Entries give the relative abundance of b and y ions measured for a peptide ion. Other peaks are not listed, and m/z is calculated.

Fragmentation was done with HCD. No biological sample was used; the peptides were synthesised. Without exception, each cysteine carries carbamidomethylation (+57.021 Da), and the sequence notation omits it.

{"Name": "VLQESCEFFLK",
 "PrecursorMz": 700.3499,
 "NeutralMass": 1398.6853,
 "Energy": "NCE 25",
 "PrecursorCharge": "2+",
 "MZ": [147.113, 213.160, 260.197, 341.218, 407.265, 422.207, 465.723, 470.261, 554.334, 557.293, 594.274, 650.816, 683.376, 843.407, 846.366, 930.439, 993.435, 1059.482, 1140.503, 1187.540, 1253.587, 1300.624],
 "h": [31, 80, 28, 46, 30, 3, 14, 15, 23, 4, 100, 42, 15, 21, 1, 61, 3, 82, 3, 68, 3, 6],
 "label": ["y_1", "b_2", "y_2", "b_3", "y_3", "y_6^2", "y_7^2", "b_4", "y_4", "b_5", "y_9^2", "y_10^2", "y_5", "y_6", "b_7", "y_7", "b_8", "y_8", "b_9", "y_9", "b_10", "y_10"]}

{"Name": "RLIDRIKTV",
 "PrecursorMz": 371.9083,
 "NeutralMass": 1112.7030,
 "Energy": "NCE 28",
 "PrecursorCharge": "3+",
 "MZ": [118.086, 219.134, 270.192, 308.711, 327.706, 347.229, 383.277, 384.248, 448.295, 479.308, 498.303, 498.819, 731.441, 844.525, 957.609],
 "h": [22, 11, 7, 5, 24, 2, 5, 7, 100, 1, 22, 15, 2, 4, 2],
 "label": ["y_1", "y_2", "b_2", "y_5^2", "b_5^2", "y_3", "b_3", "b_6^2", "b_7^2", "y_8^2", "b_4", "b_8^2", "y_6", "y_7", "y_8"]}

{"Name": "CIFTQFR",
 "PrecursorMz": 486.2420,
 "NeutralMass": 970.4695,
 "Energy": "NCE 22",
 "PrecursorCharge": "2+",
 "MZ": [175.119, 274.122, 322.187, 349.685, 421.190, 450.246, 522.238, 551.294, 698.362, 811.446],
 "h": [2, 31, 4, 3, 5, 5, 1, 21, 100, 3],
 "label": ["y_1", "b_2", "y_2", "y_5^2", "b_3", "y_3", "b_4", "y_4", "y_5", "y_6"]}

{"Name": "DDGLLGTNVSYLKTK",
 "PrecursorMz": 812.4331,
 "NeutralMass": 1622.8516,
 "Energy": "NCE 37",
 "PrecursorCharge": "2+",
 "MZ": [147.113, 231.061, 248.160, 288.083, 376.255, 401.167, 489.340, 514.251, 555.811, 612.353, 652.403, 739.435, 838.503, 952.546, 1053.594, 1110.615, 1223.699],
 "h": [3, 30, 11, 100, 14, 17, 11, 2, 2, 1, 6, 16, 5, 6, 5, 25, 12],
 "label": ["y_1", "b_2", "y_2", "b_3", "y_3", "b_4", "y_4", "b_5", "y_10^2", "y_11^2", "y_5", "y_6", "y_7", "y_8", "y_9", "y_10", "y_11"]}

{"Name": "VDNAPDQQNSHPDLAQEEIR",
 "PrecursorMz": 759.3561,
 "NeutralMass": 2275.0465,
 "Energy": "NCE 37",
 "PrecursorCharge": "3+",
 "MZ": [175.119, 215.103, 288.203, 329.146, 400.183, 417.246, 535.777, 546.288, 604.307, 674.347, 704.844, 745.384, 768.874, 832.903, 858.468, 890.416, 938.943, 973.495, 1070.548, 1207.607, 1294.639, 1408.682, 1536.740],
 "h": [12, 25, 20, 36, 6, 7, 5, 5, 3, 7, 3, 12, 1, 5, 30, 8, 20, 8, 100, 11, 8, 6, 1],
 "label": ["y_1", "b_2", "y_2", "b_3", "b_4", "y_3", "y_9^2", "y_4", "y_10^2", "y_5", "y_12^2", "y_6", "y_13^2", "y_14^2", "y_7", "y_15^2", "y_16^2", "y_8", "y_9", "y_10", "y_11", "y_12", "y_13"]}

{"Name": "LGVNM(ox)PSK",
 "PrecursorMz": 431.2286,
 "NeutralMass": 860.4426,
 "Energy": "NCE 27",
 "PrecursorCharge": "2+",
 "MZ": [147.113, 171.113, 234.145, 270.181, 331.198, 346.176, 374.687, 384.224, 478.233, 531.260, 592.276, 691.344, 748.366],
 "h": [4, 20, 2, 4, 26, 9, 2, 1, 7, 2, 43, 29, 100],
 "label": ["y_1", "b_2", "y_2", "b_3", "y_3", "y_6^2", "y_7^2", "b_4", "y_4", "b_5", "y_5", "y_6", "y_7"]}